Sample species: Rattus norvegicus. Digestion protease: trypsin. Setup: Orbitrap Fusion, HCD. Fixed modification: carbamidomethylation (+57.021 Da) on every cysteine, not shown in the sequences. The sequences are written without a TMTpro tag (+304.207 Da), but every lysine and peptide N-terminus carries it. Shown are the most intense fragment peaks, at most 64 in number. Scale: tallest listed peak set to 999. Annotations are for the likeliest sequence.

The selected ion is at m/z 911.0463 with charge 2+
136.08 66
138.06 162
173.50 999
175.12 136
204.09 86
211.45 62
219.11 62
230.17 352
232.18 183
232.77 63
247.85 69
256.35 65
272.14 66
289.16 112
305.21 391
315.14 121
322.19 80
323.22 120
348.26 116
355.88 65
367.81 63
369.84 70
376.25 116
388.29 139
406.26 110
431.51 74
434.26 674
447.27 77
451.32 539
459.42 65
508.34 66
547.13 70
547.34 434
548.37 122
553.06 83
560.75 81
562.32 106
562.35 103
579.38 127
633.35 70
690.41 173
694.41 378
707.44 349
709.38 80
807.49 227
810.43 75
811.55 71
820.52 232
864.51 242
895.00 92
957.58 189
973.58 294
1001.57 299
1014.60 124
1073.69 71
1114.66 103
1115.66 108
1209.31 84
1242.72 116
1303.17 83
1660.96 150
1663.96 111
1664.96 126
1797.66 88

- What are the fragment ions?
  * 305.21 = tag ion
* 406.26 = a1
* 434.26 = b1
* 451.32 = y1
* 547.34 = b2
* 562.35 = y2-NH3
* 579.38 = y2
* 690.41 = y3-NH3
* 694.41 = b3
* 707.44 = y3
* 807.49 = b4
* 820.52 = y4
* 864.51 = b5
* 957.58 = y5
* 973.58 = a6
* 1001.57 = b6
* 1014.60 = y6
* 1114.66 = b7
* 1115.66 = b7 isotope
* 1242.72 = b8

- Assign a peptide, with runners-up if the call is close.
  ELFLGHIQQK (almost certain)

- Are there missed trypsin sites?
  There are none.

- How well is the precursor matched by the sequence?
  Against the calculated m/z of 911.0476, the error is -1.4 ppm.

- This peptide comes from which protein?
  Complex I assembly factor ACAD9, mitochondrial (Acad9, B1WC61), residues 46 to 55.